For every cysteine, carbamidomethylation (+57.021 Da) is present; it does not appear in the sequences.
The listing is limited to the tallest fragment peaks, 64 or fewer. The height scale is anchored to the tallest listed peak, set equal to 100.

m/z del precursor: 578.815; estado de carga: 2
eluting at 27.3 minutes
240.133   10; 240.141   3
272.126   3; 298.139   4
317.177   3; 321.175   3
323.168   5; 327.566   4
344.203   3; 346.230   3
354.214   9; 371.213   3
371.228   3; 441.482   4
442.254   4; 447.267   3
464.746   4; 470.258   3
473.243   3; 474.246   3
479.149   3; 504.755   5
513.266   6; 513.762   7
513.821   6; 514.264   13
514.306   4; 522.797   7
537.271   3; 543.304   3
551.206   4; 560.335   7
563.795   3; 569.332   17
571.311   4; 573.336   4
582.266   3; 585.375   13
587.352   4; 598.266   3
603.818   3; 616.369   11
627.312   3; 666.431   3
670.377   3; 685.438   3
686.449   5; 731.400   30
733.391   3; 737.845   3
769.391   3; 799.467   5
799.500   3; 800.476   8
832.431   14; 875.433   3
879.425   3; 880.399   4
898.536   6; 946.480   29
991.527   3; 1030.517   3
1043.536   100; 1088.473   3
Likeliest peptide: IPNTDGLGLEK (99%)
Elemental formula: C50H85N13O18; Monoisotopic mass: 1155.6136 Da; Intensity explained: 45%; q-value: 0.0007; Protein match: Glutathione reductase (gor, Q57DB7); Taxon: Brucella abortus; Order not fixed by the main ion series: G6-K11
Fragment ions: 371.228 y3-H2O+, 464.746 y9-H2O++, 513.266 y10-H2O++, 513.762 y10-NH3++, 616.369 y6+, 731.400 y7+, 832.431 y8+, 946.480 y9+, 1043.536 y10+
Probably co-isolated: EKVDVTLPVR (2+), giving 571.311 b5+, 585.375 y5+, 799.467 y7+, 898.536 y8+

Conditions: The sample analysed here came from Brucella abortus. Sample conditions: material: cell lysate; extract: Strep-tag affinity pull-down of MpcA (MagStrep XT beads). Digestion protease: trypsin. Measurements were performed with timsTOF Pro as the instrument.